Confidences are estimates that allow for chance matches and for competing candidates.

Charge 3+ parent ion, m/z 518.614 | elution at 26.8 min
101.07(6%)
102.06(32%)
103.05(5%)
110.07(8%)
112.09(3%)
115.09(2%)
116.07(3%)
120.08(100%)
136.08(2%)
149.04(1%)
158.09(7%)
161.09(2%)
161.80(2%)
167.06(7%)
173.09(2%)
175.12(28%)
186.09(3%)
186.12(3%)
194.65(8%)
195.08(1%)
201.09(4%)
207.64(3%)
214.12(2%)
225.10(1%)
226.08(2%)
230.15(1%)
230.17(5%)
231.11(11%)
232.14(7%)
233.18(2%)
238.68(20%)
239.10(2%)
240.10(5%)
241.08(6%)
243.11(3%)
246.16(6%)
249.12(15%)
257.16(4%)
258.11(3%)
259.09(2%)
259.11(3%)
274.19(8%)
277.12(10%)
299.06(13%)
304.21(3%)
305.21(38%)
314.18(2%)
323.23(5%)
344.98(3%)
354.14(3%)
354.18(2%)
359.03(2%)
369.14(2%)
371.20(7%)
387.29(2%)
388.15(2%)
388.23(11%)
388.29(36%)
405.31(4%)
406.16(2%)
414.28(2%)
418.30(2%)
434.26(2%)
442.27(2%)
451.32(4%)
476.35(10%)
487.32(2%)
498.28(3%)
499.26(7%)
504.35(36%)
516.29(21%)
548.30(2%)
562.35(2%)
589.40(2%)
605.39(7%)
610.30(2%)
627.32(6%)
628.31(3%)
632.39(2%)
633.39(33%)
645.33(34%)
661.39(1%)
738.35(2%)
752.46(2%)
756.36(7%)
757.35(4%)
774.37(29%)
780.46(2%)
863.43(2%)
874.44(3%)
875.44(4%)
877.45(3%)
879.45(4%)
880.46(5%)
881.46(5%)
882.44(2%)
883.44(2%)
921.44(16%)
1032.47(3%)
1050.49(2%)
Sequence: K(tmtpro)AEFEEQNVR
Confidence: 95%
Lower-ranked matches: (tmtpro)-KAEFEEQNVR, probability 5%
Too few site-determining ions to place the modification firmly.
Elemental formula: C61[13C]7H109N17[15N]2O22; Explained intensity: 70%; Bond coverage: 8 of 9; Taxon: Homo sapiens; Neutral mass: 1552.820 Da
Peak identities, taking the likeliest candidate: y1 (175.12), y2 (274.19), y3 (388.23), y4 (516.29), y5 (645.33), y6 (774.37), y7 (921.44), y8 (1050.49), b2 (504.35), b3 (633.39), b4 (780.46), y1-NH3 (158.09), y2-NH3 (257.16), y3-NH3 (371.20), y4-H2O (498.28), y4-NH3 (499.26), y5-H2O (627.32), y5-NH3 (628.31), y6-H2O (756.36), y6-NH3 (757.35), y8-H2O (1032.47), b2-NH3 (487.32), a1 (405.31), a2 (476.35), a3 (605.39), a4 (752.46), internal AE-CO (173.09), internal NV-CO (186.12), internal AE (201.09), internal NV (214.12), internal EQ-H2O (240.10), internal EE-H2O (241.08), internal QN (243.11), internal EF-CO (249.12), internal EQ (258.11), internal EE (259.09), internal EF-H2O (259.11), internal EF (277.12), internal EFE-H2O (388.15), internal EFE (406.16), imm(Q) (101.07), imm(E) (102.06), imm(R-NH3) (112.09), imm(F) (120.08), cleaved tag (305.21)

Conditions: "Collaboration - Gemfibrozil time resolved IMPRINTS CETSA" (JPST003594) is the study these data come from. The sample derives from Homo sapiens. Recorded for this sample: strain: PC3; fraction: 18. Digest: trypsin. Fragmentation by HCD; spectra measured on Q Exactive.